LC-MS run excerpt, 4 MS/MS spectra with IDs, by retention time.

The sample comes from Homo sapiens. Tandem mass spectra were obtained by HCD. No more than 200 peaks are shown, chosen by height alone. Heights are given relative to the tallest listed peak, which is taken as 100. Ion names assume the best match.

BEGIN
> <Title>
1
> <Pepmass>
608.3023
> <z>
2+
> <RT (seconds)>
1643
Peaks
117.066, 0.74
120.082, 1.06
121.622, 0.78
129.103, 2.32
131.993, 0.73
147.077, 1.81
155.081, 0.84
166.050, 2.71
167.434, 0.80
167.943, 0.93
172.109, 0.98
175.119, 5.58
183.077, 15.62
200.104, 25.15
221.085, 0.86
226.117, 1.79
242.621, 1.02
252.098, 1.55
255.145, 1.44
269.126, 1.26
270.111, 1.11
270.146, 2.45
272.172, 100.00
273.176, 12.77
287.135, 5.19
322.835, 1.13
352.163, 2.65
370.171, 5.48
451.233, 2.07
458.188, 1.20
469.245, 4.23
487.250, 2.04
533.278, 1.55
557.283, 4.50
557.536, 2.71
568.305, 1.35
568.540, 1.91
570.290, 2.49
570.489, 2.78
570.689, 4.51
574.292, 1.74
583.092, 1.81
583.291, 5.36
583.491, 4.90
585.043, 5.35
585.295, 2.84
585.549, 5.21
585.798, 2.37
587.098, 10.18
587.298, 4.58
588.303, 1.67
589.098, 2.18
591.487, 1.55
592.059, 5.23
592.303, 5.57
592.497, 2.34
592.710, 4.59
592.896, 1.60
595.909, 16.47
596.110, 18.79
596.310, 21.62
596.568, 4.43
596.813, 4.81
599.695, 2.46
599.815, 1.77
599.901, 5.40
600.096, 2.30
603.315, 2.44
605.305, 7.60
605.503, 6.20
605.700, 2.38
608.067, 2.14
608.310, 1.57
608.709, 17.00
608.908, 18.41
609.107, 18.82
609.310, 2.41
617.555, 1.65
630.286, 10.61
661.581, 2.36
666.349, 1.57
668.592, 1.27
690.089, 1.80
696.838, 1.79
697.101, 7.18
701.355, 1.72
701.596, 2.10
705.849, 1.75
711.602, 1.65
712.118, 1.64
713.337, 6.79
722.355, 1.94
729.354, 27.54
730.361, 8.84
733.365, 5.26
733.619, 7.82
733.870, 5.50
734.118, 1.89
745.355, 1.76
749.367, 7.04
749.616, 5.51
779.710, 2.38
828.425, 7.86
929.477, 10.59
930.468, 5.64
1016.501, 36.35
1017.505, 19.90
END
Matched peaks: 172.11 = a(2) | 175.12 = y(1) | 183.08 = b(2)-NH3 | 200.10 = b(2) | 255.15 = y(2)-NH3 | 269.13 = b(3)-H2O | 270.11 = b(3)-NH3 | 272.17 = y(2) | 273.18 = y(2) isotope | 287.14 = b(3) | 370.17 = b(4)-H2O | 458.19 = VQDD internal | 469.25 = b(5)-H2O | 487.25 = b(5) | 568.31 = b(6)-H2O | 630.29 = y(5) | 729.35 = y(6) | 730.36 = y(6) isotope | 828.43 = y(7) | 929.48 = y(8) | 1016.50 = y(9) | 1017.51 = y(9) isotope
Proposed sequence: AQSTVVQDDPR
Certainty: 99%
Alternatives: -
Monoisotopic mass: 1214.5891 Da
Matched intensity: 47%
Observed mass: 1214.590 Da

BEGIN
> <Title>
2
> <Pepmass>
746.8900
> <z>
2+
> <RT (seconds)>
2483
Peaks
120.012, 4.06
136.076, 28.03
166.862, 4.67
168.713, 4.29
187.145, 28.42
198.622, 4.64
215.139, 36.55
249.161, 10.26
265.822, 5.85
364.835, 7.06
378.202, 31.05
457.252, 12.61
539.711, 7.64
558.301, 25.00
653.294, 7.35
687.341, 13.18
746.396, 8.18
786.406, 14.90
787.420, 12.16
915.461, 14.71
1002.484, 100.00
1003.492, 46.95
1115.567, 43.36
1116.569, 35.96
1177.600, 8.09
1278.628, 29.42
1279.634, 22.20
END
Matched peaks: 136.08 = Imm-Y | 187.15 = a(2) | 215.14 = b(2) | 378.20 = b(3) | 457.25 = y(4) | 558.30 = y(5) | 687.34 = y(6) | 786.41 = y(7) | 915.46 = y(8) | 1002.48 = y(9) | 1003.49 = y(9) isotope | 1115.57 = y(10) | 1116.57 = y(10) isotope | 1278.63 = y(11) | 1279.63 = y(11) isotope
Proposed sequence: TLYLSEVETPNAR
Certainty: 99%
Alternatives: -
Monoisotopic mass: 1491.7569 Da
Matched intensity: 85%
Observed mass: 1491.765 Da

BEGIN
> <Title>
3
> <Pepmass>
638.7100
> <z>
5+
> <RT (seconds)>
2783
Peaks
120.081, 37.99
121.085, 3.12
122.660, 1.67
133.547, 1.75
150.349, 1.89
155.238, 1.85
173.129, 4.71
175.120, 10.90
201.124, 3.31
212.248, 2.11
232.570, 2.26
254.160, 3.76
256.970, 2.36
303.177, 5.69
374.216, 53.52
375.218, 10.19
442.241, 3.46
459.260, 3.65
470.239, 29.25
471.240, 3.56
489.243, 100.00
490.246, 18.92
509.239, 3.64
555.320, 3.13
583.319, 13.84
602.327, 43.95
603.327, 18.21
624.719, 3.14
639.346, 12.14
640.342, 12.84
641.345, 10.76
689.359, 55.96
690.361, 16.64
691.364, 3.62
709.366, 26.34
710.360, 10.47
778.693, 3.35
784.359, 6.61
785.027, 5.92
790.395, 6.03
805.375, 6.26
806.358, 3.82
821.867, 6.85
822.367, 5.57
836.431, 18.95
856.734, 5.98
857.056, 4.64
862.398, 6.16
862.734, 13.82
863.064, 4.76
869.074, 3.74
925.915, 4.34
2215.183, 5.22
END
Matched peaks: 120.08 = Imm-F | 121.09 = Imm-F isotope | 173.13 = SL-CO internal | 175.12 = y(1) | 201.12 = SL internal | 254.16 = RP internal | 303.18 = y(2) | 374.22 = y(3) | 375.22 = y(3) isotope | 470.24 = RPSE internal | 471.24 = RPSE internal isotope | 489.24 = y(4) | 490.25 = y(4) isotope | 602.33 = y(5) | 603.33 = y(5) isotope | 689.36 = y(6) | 690.36 = y(6) isotope | 691.36 = y(6) 2nd isotope | 836.43 = y(7)
Proposed sequence: [Carbamyl]-DPALYSGPFPFYRRPSELGC[Carbamidomethyl]FSLDAQR
Certainty: 90%
Alternatives: -
Monoisotopic mass: 3188.5138 Da
Matched intensity: 68%
Observed mass: 3188.514 Da

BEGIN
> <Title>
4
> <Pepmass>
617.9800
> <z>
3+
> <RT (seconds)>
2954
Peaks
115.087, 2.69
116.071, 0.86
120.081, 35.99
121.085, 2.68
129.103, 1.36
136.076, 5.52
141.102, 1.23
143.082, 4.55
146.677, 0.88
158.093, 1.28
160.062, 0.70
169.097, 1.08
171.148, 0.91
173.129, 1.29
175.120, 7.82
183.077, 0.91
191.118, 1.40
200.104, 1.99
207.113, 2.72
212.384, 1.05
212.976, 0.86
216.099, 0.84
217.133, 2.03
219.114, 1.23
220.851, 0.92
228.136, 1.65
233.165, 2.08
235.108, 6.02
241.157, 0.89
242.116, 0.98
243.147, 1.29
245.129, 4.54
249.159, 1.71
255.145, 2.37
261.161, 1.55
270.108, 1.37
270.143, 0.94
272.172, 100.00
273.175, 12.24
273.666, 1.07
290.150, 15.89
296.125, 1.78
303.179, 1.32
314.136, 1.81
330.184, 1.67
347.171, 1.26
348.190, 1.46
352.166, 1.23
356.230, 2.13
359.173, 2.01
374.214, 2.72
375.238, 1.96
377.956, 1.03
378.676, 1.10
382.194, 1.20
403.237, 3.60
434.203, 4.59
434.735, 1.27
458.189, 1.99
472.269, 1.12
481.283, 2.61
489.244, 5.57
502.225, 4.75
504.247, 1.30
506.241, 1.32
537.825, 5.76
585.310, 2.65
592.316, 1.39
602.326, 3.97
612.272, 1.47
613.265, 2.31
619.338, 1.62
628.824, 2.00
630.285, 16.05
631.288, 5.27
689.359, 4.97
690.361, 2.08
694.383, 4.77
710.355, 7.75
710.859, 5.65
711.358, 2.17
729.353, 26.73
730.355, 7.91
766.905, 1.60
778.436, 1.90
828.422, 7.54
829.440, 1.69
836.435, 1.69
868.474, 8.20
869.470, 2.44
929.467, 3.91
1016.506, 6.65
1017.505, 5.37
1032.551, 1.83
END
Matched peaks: 115.09 = a(2) | 120.08 = Imm-F | 121.09 = Imm-F isotope | 143.08 = b(2) | 158.09 = y(1)-NH3 | 175.12 = y(1) | 191.12 = AF-CO internal | 200.10 = AQ internal | 207.11 = SF-CO internal | 216.10 = QS internal | 219.11 = AF internal | 228.14 = VQ internal | 233.17 = FL-CO internal | 235.11 = SF internal | 255.15 = y(2)-NH3 | 261.16 = FL internal | 272.17 = y(2) | 273.18 = y(2) isotope | 290.15 = b(3) | 330.18 = FLS-H2O internal | 347.17 = FAQ internal | 348.19 = FLS internal | 375.24 = a(4) | 403.24 = b(4) | 434.20 = SFAQ internal | 458.19 = VQDD internal | 502.23 = y(4) | 612.27 = y(5)-H2O | 613.27 = y(5)-NH3 | 630.29 = y(5) | 631.29 = y(5) isotope | 729.35 = y(6) | 730.36 = y(6) isotope | 828.42 = y(7) | 836.44 = b(8) | 929.47 = y(8) | 1016.51 = y(9) | 1017.51 = y(9) isotope
Proposed sequence: AAFLSFAQSTVVQDDPR
Certainty: 99%
Alternatives: -
Monoisotopic mass: 1850.9163 Da
Matched intensity: 71%
Observed mass: 1850.918 Da